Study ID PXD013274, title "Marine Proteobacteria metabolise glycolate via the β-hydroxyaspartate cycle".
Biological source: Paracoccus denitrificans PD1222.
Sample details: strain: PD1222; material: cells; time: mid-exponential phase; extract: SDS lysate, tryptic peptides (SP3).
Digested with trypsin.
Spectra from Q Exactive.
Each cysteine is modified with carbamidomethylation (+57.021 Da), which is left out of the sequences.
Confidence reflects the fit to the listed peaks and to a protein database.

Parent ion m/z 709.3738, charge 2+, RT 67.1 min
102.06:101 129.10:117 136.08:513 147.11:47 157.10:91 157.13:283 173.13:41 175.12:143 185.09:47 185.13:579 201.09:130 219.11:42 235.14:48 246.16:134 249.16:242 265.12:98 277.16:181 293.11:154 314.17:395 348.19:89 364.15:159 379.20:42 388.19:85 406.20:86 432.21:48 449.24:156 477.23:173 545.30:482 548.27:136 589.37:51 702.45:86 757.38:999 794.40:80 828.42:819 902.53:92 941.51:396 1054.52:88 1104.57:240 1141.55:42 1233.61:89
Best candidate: LAEYLAPDLGEAR (confidence 90%)
Modifications: none | Chemical formula: C63H100N16O21 | Monoisotopic mass: 1416.7249 Da | Precursor error: +5.7 ppm | Intensity explained: 85% | Bond coverage: 8 of 12 | Neutral mass: 1416.733 Da | Order not shown by the fragments: L1-A2, P7-D8, L9-E11
Marked peaks:
102.06 101 immonium E
129.10 117 ?
136.08 513 immonium Y
147.11 47 ?
157.10 91 ?
157.13 283 a2+
173.13 41 ?
175.12 143 y1+
185.09 47 ?
185.13 579 b2+
201.09 130 int AE
219.11 42 ?
235.14 48 ?
246.16 134 y2+
249.16 242 int YL-CO
265.12 98 int EY-CO
277.16 181 int YL
293.11 154 int EY
314.17 395 b3+
348.19 89 int YLA
364.15 159 int AEY
379.20 42 y7++
388.19 85 ?
406.20 86 y8-NH3++
432.21 48 ?
449.24 156 a4+
477.23 173 b4+
545.30 482 y5+
548.27 136 ?
589.37 51 ?
702.45 86 ?
757.38 999 y7+
794.40 80 ?
828.42 819 y8+
902.53 92 ?
941.51 396 y9+
1054.52 88 ?
1104.57 240 y10+
1141.55 42 ?
1233.61 89 y11+